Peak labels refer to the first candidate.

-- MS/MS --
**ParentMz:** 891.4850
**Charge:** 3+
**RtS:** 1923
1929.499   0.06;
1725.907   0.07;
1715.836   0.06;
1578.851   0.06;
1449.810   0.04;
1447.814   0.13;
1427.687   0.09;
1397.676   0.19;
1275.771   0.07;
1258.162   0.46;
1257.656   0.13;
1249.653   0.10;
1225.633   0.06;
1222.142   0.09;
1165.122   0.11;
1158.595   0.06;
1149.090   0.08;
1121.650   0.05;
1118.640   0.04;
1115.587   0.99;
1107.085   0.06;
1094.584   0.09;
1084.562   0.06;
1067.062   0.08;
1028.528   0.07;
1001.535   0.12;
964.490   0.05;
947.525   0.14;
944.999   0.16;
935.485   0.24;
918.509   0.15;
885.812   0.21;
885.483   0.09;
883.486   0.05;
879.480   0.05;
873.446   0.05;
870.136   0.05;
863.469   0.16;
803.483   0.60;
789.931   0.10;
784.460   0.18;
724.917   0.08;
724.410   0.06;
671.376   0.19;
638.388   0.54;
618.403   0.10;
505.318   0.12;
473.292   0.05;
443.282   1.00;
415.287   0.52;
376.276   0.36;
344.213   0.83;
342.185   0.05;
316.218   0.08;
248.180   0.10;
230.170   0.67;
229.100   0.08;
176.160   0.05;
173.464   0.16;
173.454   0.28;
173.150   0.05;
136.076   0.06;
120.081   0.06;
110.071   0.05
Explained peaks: y1 +K(tmt) (376.276) | y2 +E (505.318) | y3 +L (618.403) | y5 +GQ (803.483) | y6 +D (918.509) | y7 +K(tmt) (1275.771) | y7++ (638.388) | y9 +GD (1447.814) | y9++ (724.410) | y10 +M (1578.851) | y10++ (789.931) | y11++ +F (863.469) | y12++ +Y (944.999) | y13++ +L (1001.535) | y14++ +M (1067.062) | y15++ +P (1115.587) | y16++ +V (1165.122) | b1 +(tmt)-N (344.213) | b2 +V (443.282) | b4 +PM (671.376) | b5 +L (784.460) | b6 +Y (947.525) | b7 +F (1094.584) | b8 +M (1225.633) | b10 +GD (1397.676) | b12++ +K(tmt)D (935.485) | b15++ +GQL (1084.562) | b16++ +E (1149.090) | a1 (316.218) | a2 (415.287) | parent-H2O+++ (885.483) | parent-NH3+++ (885.812) | internal PM (229.100) | internal PML (342.185) | internal DK(tmt) (473.292) | F immonium (120.081) | Y immonium (136.076) | whole tag (230.170) | y9++ isotope (724.917)
Rank 1: (tmt)-NVPMLYFMGDK(tmt)DGQLEK(tmt)
Reliability: near certain, 99%
Explained intensity: 79% | Species: Homo sapiens | Observed mass: 2671.433 Da | Cleavage: one end was not made by the enzyme | Stretches of unproven order: G9-D10, G13-Q14

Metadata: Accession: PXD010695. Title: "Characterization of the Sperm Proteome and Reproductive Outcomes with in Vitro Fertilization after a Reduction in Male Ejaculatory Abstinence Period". Organism(s): Homo sapiens. The study asks why semen from a short ejaculatory abstinence gives better sperm quality and IVF outcomes. Normal men gave a semen sample after 3–7 days of abstinence and a second one after 1–3 hours, and sperm proteomes and protein lysine modifications were compared between the two abstinence periods. Recorded for this sample: material: sperm from semen; clinical group: normal. The digestion used trypsin. Acquired on Orbitrap Fusion with HCD.